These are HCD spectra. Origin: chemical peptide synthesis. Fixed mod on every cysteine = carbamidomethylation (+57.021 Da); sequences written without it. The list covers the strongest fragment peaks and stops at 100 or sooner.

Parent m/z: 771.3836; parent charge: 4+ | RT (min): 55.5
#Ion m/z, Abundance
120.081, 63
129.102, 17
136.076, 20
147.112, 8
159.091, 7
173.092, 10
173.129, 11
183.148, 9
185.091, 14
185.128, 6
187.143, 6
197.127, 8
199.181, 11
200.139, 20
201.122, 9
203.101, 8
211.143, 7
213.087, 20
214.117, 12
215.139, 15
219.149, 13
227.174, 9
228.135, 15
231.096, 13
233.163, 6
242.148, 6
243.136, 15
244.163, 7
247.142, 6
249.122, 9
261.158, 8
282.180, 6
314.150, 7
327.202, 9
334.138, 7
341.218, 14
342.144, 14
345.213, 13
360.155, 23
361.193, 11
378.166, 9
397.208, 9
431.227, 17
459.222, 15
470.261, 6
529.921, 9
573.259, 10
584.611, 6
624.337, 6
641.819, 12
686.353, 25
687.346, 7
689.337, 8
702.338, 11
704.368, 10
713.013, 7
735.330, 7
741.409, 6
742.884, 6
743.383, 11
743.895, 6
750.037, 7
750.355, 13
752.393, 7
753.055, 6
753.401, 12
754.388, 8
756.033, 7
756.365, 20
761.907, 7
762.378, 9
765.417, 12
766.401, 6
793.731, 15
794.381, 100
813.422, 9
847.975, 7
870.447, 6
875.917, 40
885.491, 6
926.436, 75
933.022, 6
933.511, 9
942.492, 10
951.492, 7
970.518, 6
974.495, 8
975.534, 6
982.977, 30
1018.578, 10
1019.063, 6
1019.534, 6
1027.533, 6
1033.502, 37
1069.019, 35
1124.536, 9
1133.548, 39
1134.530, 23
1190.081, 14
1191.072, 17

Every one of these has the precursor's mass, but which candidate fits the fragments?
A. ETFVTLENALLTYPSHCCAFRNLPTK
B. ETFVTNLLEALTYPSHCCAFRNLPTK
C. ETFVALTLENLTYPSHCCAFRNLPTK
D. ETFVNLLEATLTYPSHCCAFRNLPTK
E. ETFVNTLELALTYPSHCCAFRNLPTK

Choice D (ETFVNLLEATLTYPSHCCAFRNLPTK).

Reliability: 99%
Labelled peaks:
- 794.38: y13++
- 926.44: y15++
- 120.08: immonium F
- 875.92: y14++
- 1133.55: y19++
- 1033.50: y17++
- 1069.02: y18++
- 982.98: y16++
- 686.35: b6-H2O
- 360.16: b3-H2O
- 136.08: immonium Y
- 213.09: b2-H2O
- 200.14: internal-NL-CO
- 129.10: y1-H2O
- 793.73: y20+++
- 243.14: internal-LE
- 215.14: internal-TL
- 228.14: internal-NL
- 459.22: b4-H2O
- 185.09: internal-PS
- 341.22: internal-NLL
- 1190.08: y20++
- 219.15: internal-FV-CO
- 345.21: y3
- 231.10: b2
- 214.12: internal-VN
- 702.34: y11++
- 199.18: internal-LL-CO
- 573.26: b5-H2O
- 173.09: internal-AT
- 704.37: b6
- 227.17: internal-LL
- 183.15: internal-LP-CO
- 327.20: y3-H2O
- 378.17: b3
- 529.92: y13+++
- 249.12: internal-TF
- 1124.54: y19-H2O++
- 203.10: a2
- 689.34: y17+++
- 197.13: internal-TL-H2O
- 147.11: y1
- 211.14: internal-LP
- 756.03: y19+++
- 713.01: y18+++
- 951.49: y24+++
- 687.35: b6-NH3
- 470.26: internal-NLLE
- 247.14: internal-FV
- 187.14: internal-TL-CO